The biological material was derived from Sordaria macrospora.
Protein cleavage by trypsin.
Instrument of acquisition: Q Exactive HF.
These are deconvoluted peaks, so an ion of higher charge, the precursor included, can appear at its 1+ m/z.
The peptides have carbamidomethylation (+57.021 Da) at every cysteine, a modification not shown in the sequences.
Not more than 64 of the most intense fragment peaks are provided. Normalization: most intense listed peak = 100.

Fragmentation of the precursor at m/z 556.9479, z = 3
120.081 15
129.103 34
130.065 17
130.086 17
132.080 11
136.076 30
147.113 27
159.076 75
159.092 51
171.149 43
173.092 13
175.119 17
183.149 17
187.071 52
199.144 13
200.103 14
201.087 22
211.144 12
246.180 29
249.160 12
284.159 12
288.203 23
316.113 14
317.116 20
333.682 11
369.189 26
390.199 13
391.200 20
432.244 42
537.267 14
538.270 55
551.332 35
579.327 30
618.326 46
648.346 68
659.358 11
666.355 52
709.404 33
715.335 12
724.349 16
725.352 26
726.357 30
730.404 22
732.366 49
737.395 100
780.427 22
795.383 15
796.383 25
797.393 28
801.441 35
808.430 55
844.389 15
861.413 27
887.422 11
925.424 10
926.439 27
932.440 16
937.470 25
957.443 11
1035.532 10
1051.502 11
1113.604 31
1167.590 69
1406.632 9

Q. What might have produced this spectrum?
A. (-17.03)-QTRPISAAENWGEVK, probability 99%

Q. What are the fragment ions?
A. 129.10 y1-18; 130.09 y1-17; 147.11 y1; 159.08 int(SA); 159.09 Imm-W; 173.09 int(AE-28); 183.15 int(PI-28); 187.07 int(GE); 201.09 int(AE); 211.14 int(PI); 246.18 y2; 333.68 b6^2; 369.19 b3; 432.24 y4; 551.33 a5; 579.33 b5; 618.33 y5; 648.35 b6-18; 666.36 b6; 715.34 y6-17; 732.37 y6; 737.40 b7; 808.43 b8; 844.39 y7-17; 861.41 y7; 932.44 y8; 937.47 b9; 1051.50 b10; 1406.63 b13-17